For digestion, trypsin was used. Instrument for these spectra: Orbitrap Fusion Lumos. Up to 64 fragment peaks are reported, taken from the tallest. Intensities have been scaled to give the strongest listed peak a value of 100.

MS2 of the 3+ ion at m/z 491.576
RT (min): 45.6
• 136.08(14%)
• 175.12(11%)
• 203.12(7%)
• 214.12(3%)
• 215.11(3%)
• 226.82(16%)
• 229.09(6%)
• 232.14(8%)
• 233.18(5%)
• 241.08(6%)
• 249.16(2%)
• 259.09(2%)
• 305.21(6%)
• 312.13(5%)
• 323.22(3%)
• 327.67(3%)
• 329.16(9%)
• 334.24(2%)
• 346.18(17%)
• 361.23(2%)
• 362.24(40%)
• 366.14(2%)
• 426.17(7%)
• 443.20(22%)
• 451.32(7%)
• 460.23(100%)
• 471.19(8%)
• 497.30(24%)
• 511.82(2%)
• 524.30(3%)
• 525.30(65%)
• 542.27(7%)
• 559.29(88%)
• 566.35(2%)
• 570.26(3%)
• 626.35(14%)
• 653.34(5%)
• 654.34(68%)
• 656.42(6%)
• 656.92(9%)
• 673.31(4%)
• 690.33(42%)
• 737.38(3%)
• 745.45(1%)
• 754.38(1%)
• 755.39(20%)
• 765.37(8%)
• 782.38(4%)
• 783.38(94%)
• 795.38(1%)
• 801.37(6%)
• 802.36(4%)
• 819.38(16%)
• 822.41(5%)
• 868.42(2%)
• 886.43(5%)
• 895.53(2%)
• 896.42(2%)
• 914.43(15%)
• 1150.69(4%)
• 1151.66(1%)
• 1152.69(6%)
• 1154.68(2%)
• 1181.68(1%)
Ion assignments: y1 +R = 175.12, y2 +G = 232.14, y3 +N = 346.18, y4 +N = 460.23, y5 +V = 559.29, y6 +M = 690.33, y7 +E = 819.38, b1 +[+304.2071]-G = 362.24, b2 +Y = 525.30, b3 +E = 654.34, b4 +E = 783.38, b5 +M = 914.43, y2-17 = 215.11, y3-17 = 329.16, y4-17 = 443.20, y5-17 = 542.27, y6-17 = 673.31, y7-18 = 801.37, y7-17 = 802.36, b4-18 = 765.37, b5-18 = 896.42, a1 = 334.24, a2 = 497.30, a3 = 626.35, a4 = 755.39, a5 = 886.43, int(VN) = 214.12, int(NN) = 229.09, int(EE-18) = 241.08, int(EE) = 259.09, Imm-Y = 136.08, whole tag = 305.21
Peptide call: [+304.2071]-GYEEMVNNGR
Probability: 0.99
Molecular formula: C55[13C]7H98N16[15N]2O21S
Calculated mass: 1471.7050 Da
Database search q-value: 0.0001
Order taken from the database: none